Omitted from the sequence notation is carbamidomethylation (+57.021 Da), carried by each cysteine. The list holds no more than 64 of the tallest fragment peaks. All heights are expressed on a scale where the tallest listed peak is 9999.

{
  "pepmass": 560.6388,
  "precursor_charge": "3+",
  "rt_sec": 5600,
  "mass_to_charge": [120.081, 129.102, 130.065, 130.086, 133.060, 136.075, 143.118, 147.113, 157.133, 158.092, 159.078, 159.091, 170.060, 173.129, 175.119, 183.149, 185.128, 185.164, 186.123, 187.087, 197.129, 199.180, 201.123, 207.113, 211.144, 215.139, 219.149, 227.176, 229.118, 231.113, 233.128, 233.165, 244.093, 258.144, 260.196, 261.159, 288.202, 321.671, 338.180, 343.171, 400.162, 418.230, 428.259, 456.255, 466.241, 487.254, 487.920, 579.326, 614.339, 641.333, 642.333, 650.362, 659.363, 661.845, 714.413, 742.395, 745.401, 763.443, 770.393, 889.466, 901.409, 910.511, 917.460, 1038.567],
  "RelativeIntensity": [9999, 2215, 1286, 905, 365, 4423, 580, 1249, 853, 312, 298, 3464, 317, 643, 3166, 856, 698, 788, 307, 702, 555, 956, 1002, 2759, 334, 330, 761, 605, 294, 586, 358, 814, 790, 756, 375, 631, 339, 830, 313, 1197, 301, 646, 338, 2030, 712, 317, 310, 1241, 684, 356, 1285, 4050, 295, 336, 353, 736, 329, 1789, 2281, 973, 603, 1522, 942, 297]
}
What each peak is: 120.081 immonium F; 136.075 immonium Y; 650.362 y5; 159.091 immonium W; 175.119 y1; 770.393 b6; 456.255 b4; 763.443 y6; 910.511 y7; 642.333 b5; 579.326 y4; 343.171 b3; 889.466 a7; 917.460 b7; 157.133 int LA-CO; 321.671 b5(2+); 233.165 int FL-CO; 742.395 a6; 466.241 y3; 185.128 int LA; 614.339 a5; 261.159 int FL; 428.259 a4; 338.180 y2; 158.092 y1-NH3; 1038.567 y8
Leading candidate: RGEIWQFLALQYR - 0.99
Mods: none; Formula: C79H118N22O19; Calculated monoisotopic mass: 1678.8944 Da; Mass error: +0.1 ppm; Share of listed intensity explained: 64%; Bonds covered: 10 of 12; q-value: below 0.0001; Measured neutral mass: 1678.895 Da; Order not fixed by the main ion series: R1-E3

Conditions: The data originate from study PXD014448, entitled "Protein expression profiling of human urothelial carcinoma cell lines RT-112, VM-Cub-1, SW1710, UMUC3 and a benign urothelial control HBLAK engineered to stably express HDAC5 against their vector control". In terms of species, the sample is from Homo sapiens. Conditions of this sample: strain: UM-UC-3; material: cultured cells; genotype: HDAC5 overexpression (lentiviral); health: urothelial carcinoma; medium: DMEM GlutaMAX with 10% fetal calf serum. Peptides were produced with trypsin as the protease. Spectra from Q Exactive, fragmentation method HCD.